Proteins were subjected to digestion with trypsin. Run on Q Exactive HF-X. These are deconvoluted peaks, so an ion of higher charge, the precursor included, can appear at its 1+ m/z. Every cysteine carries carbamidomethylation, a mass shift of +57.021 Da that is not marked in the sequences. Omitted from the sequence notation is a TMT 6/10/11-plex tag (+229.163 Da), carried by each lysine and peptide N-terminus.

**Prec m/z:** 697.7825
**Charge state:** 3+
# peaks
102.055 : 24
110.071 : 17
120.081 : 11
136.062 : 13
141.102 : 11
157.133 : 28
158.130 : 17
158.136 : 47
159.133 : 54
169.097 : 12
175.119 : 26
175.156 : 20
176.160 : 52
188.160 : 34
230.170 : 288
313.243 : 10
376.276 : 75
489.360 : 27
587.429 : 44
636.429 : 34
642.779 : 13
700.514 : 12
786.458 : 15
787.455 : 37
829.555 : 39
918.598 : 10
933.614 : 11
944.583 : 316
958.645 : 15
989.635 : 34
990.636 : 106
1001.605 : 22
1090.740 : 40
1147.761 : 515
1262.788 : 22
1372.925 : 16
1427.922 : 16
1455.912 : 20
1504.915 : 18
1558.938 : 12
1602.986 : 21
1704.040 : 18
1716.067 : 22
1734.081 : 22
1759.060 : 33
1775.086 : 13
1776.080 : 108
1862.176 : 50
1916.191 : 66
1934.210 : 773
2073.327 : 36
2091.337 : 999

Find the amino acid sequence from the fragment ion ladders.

The 3+ precursor ion, m/z 697.7825, has neutral mass 2090.326 Da.

The y series goes from the C-terminus, and its starting value is water plus a proton (19.018):
y1 376.276: +357.258 = K(+229.16)
y2 489.360: +113.084 = L/I
y3 636.429: +147.069 = F
y5 1090.740: +454.311 = a gap that could be K(+229.16) + P
y6 1147.761: +57.021 = G
y7 1262.788: +115.027 = D
y9 1504.915: +242.127 = a gap that could be E + L/I
Between the last y ion and the whole peptide (MH+): 586.42 = K(+229.16) with the terminal +229.16

The b series goes from the N-terminus, and its starting value is a proton (1.007):
b1 587.429: +586.422 = K(+229.16) with the terminal +229.16
b2 700.514: +113.085 = L/I
b3 829.555: +129.041 = E
b4 944.583: +115.028 = D
b5 1001.605: +57.022 = G
b7 1455.912: +454.307 = a gap that could be K(+229.16) + P
b8 1602.986: +147.074 = F
b9 1716.067: +113.081 = L/I
Going from the last b ion to the whole peptide (MH+ minus water): 357.26 = K(+229.16)

The steps fix KLEDG[gap 454.307]FLK, where a mass stands for residues that they leave open. I and L are not distinguished.

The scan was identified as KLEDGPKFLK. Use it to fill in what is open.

PK[+229.1629] accounts for the 454.307 gap (calc. 454.311).
The peptide's calculated mass is 2090.327 Da.

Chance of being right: 99%
Fragment annotation:
ion	m/z
y1	376.276
y2	489.360
y3	636.429
y5	1090.740
y6	1147.761
y7	1262.788
y9	1504.915
b1	587.429
b2	700.514
b3	829.555
b4	944.583
b5	1001.605
b7	1455.912
b8	1602.986
b9	1716.067
a7	1427.922
precursor	2091.337
immonium E	102.055
immonium F	120.081
intact tag	230.170